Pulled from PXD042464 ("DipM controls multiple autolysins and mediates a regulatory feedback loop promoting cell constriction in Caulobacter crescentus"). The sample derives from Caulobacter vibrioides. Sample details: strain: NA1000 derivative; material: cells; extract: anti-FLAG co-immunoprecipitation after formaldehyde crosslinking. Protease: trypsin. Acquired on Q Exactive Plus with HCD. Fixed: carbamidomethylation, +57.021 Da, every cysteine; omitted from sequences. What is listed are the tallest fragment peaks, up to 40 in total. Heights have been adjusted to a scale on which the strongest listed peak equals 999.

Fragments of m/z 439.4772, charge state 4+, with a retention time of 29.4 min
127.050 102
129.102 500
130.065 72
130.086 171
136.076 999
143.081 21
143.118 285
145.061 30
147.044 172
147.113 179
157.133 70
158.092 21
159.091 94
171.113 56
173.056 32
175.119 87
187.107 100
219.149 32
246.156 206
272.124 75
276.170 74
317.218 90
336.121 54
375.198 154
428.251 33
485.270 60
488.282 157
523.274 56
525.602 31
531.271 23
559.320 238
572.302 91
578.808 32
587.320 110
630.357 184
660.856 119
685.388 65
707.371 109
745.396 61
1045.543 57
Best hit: YGDVFKGDKNWQGIK - 98%
Explained intensity: 61% | Bonds covered: 7 of 14 | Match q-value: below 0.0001 | Organism: Caulobacter vibrioides | Measured neutral mass: 1753.880 Da | Residues whose order the peaks leave open: Y1-D3, G7-K9, N10-Q12, G13-I14
Peak assignments: y(1)-H2O at 129.10, y(1)-NH3 at 130.09, immonium Y at 136.08, int GI-CO at 143.12, int GD-CO at 145.06, y(1) at 147.11, immonium W at 159.09, int GI at 171.11, int GD at 173.06, int GDV at 272.12, int FK at 276.17, y(3) at 317.22, b(3) at 336.12, y(4)-NH3 at 428.25, y(9)^2 at 523.27, y(10)-NH3^2 at 578.81, y(10)^2 at 587.32, y(11)^2 at 660.86, y(6) at 745.40, y(9) at 1045.54
Probable second peptide in the scan: VTKGDALAALEAR (3+), giving y(1) at 175.12, y(2) at 246.16, y(3) at 375.20, y(4) at 488.28, y(5) at 559.32, b(6) at 572.30, y(6) at 630.36, b(7) at 685.39